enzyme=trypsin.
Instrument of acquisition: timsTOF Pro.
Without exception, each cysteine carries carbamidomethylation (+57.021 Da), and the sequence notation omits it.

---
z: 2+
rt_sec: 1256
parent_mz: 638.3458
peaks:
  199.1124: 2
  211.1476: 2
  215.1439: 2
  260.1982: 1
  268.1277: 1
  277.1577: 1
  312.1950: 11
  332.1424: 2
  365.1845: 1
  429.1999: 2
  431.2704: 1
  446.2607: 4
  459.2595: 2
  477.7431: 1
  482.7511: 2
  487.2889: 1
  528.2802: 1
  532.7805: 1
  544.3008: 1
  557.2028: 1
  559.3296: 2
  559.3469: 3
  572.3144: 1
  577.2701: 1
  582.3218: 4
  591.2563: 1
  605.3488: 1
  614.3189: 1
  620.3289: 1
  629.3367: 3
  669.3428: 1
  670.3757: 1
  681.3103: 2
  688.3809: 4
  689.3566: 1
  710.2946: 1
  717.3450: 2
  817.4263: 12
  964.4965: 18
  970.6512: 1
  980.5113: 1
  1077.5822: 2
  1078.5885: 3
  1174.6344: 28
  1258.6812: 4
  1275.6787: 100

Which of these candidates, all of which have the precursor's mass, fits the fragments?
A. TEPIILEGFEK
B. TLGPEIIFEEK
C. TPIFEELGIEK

TPIFEELGIEK, option C. Count of matched b and y ions: 1 for A, 1 for B and 11 for C.

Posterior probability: 99%
Explained peaks: b3+ at 312.1950, internal EELG at 429.1999, y4+ at 446.2607, b4+ at 459.2595, y8++ at 482.7511, y5+ at 559.3469, precursor-H2O++ at 629.3367, y6-H2O+ at 670.3757, y6+ at 688.3809, b6+ at 717.3450, y7+ at 817.4263, y8+ at 964.4965, y9+ at 1077.5822, y9+ isotope at 1078.5885, y10+ at 1174.6344, precursor+ at 1275.6787